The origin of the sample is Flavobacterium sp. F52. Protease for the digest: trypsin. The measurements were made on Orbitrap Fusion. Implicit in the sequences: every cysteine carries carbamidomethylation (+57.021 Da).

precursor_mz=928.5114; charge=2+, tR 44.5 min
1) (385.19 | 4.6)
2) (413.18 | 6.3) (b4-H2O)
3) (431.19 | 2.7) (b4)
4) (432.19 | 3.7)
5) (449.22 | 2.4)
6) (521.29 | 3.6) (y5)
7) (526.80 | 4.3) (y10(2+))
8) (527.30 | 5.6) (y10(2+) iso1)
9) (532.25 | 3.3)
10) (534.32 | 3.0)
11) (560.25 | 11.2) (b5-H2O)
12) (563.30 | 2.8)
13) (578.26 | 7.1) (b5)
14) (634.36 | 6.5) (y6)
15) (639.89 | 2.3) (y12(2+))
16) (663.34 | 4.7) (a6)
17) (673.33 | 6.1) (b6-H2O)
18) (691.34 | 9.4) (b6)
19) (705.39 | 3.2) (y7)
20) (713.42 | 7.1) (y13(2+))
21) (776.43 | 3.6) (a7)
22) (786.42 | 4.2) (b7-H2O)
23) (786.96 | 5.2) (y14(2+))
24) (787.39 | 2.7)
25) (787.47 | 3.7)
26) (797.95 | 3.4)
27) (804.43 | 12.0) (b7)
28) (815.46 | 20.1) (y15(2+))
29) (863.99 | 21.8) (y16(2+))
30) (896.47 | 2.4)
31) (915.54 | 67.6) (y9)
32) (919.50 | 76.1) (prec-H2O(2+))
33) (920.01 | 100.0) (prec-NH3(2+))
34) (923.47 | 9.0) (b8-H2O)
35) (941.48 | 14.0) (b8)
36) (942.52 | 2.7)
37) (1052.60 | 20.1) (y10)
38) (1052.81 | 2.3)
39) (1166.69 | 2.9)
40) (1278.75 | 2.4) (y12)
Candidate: EPGFFLLHPLAIAAFGR - 99%
PTMs: none | Calculated monoisotopic mass: 1855.0145 Da | Matched intensity: 92% | Bond coverage: 11 of 16 | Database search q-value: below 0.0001 | Order taken from the database: P9-L10, A13-R17